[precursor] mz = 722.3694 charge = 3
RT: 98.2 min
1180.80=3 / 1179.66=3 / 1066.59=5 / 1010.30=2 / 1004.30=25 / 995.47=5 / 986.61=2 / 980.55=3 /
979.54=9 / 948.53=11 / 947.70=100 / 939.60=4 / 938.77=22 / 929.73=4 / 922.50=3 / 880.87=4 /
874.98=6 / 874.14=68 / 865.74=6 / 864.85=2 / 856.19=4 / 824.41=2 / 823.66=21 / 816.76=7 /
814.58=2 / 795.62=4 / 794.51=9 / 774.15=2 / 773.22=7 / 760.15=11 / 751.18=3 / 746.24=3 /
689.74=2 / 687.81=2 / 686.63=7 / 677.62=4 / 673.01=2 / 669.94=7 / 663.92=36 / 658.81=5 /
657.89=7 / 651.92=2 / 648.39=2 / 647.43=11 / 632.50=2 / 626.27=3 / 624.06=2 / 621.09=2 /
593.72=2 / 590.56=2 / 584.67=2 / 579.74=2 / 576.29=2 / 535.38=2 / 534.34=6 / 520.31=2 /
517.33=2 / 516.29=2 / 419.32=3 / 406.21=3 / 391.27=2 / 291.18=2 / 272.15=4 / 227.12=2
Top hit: SAIFTTDLHSLGQFIQDGSK (confidence 0.99)
Modified residues: none; Molecular formula: C96H149N25O32; Monoisotopic mass: 2164.0800 Da; Precursor error: +2.9 ppm; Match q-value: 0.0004; Protein: Glucose-6-phosphate isomerase (pgi, Q600A8); Species: Mesomycoplasma hyopneumoniae; Peptide ends: one end was not made by the enzyme; Residues whose order the peaks leave open: S1-A2, D7-H9, S10-L11, D17-S19
Interpreted peaks: b3 (272.15) | y4 (406.21) | b4 (419.32) | y5-H2O (516.29) | b5 (520.31) | y5 (534.34) | y5 M+1 (535.38) | y6 (647.43) | y6 M+1 (648.39) | y18-H2O+++ (663.92) | b13++ (686.63) | b14++ (760.15) | y14++ (773.22) | y7 (794.51) | y7 M+1 (795.62) | b15++ (816.76) | y15++ (823.66) | y16++ (874.14) | y8 (922.50) | y17++ (947.70) | y9 (979.54) | y9 M+1 (980.55) | y18++ (1004.30) | b19++ (1010.30) | y11 (1179.66) | y11 M+1 (1180.80)

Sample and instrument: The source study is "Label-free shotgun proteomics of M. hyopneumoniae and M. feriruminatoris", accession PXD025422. Species listed for the study: Mesomycoplasma hyopneumoniae 232 and Mycoplasma feriruminatoris. Recorded for this sample: strain: 232; material: cells; medium: Hayflick medium without glucose with 0.5% sodium pyruvate; time: 48 h growth. The proteins were cleaved with trypsin. Mass spectrometer: LTQ Orbitrap Velos. Fragmentation method: CID. Fragment m/z values are accurate only to about 0.5.